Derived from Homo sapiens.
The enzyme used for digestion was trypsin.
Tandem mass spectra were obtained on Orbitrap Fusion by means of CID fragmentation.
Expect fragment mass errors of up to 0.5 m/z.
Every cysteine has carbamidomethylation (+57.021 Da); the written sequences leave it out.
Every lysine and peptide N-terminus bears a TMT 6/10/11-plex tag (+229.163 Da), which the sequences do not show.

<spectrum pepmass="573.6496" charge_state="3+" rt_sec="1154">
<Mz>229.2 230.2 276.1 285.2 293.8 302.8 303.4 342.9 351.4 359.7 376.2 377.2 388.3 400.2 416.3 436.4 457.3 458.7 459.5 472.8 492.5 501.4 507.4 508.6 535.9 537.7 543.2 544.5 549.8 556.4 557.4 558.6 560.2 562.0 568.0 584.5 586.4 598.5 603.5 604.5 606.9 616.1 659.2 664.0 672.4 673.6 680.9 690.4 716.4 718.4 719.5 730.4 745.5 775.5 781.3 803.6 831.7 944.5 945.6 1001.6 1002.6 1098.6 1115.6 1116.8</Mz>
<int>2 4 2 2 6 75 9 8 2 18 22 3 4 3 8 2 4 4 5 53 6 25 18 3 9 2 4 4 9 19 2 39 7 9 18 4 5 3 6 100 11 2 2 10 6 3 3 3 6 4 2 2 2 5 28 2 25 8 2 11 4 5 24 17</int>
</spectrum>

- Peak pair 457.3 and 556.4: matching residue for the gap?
  Gap of 99.1 observed, consistent with residue mass 99.1 for valine (V).

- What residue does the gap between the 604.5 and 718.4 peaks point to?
  The residue matching the gap of 113.9 is asparagine (N), residue mass 114.0.

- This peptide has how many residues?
  Length: 11 residues.

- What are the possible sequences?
  #1 QVVCDLGNPMK [confident, 99%]

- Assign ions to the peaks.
  * 376.2 = y1
* 507.4 = y2
* 604.5 = y3
* 302.8 = y3(2+)
* 718.4 = y4
* 359.7 = y4(2+)
* 775.5 = y5
* 388.3 = y5(2+)
* 457.3 = b2
* 556.4 = b3
* 716.4 = b4
* 416.3 = b5(2+)
* 944.5 = b6
* 472.8 = b6(2+)
* 1001.6 = b7
* 501.4 = b7(2+)
* 1115.6 = b8
* 558.6 = b8(2+)
* 606.9 = b9(2+)
* 586.4 = y3-H2O
* 1098.6 = b8-NH3
* 568.0 = prec-H2O(3+)
* 377.2 = y1 13C
* 557.4 = b3 13C
* 945.6 = b6 13C
* 1002.6 = b7 13C
* 1116.8 = b8 13C

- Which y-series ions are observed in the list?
  y1, y2, y3, y4 and y5.

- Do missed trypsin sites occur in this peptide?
  Missed cleavages: none.

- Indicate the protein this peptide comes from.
  Integrin alpha-V (ITGAV, P06756), residues 708 to 718.

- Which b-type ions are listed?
  b2, b3, b4, b5, b6, b7, b8 and b9.